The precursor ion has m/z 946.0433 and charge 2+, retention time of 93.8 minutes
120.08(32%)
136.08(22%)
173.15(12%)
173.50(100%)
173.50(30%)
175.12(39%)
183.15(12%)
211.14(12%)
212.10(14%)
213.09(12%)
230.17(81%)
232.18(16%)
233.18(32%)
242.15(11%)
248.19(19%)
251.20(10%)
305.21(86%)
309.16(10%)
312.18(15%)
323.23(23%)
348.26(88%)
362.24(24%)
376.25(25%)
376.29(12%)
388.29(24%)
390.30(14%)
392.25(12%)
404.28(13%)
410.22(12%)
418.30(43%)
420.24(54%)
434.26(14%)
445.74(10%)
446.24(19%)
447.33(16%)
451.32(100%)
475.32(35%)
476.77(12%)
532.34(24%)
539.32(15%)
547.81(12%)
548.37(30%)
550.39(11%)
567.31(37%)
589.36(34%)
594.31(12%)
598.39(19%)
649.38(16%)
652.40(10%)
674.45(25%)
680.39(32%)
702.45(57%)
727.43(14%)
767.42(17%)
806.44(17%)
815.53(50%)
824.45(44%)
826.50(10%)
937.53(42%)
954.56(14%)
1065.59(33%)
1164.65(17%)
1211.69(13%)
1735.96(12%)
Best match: (+304.21)-DFLSGIQVEFK(+304.21), very strong, 99%
Modifications: a TMTpro tag on the N-terminus and a TMTpro tag on K11
Elemental formula: C76[13C]14H141N15[15N]4O24
Mass error: -1.5 ppm
Bond coverage: 10 of 10
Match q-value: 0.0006
Taxon: Rattus norvegicus
Precursor neutral mass: 1890.072 Da
Stretches of unproven order: none
Annotated peaks: 451.32 y1, 598.39 y2, 727.43 y3, 826.50 y4, 954.56 y5, 1211.69 y8, 420.24 b1, 567.31 b2, 680.39 b3, 767.42 b4, 824.45 b5, 937.53 b6, 1065.59 b7, 1164.65 b8, 806.44 b5-H2O, 392.25 a1, 539.32 a2, 652.40 a3, 120.08 imm(F), 305.21 tag ion

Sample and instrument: Sample from Rattus norvegicus. The sample: material: whole brain. The sample was digested using trypsin. MS2 spectra: HCD, acquired on Orbitrap Fusion.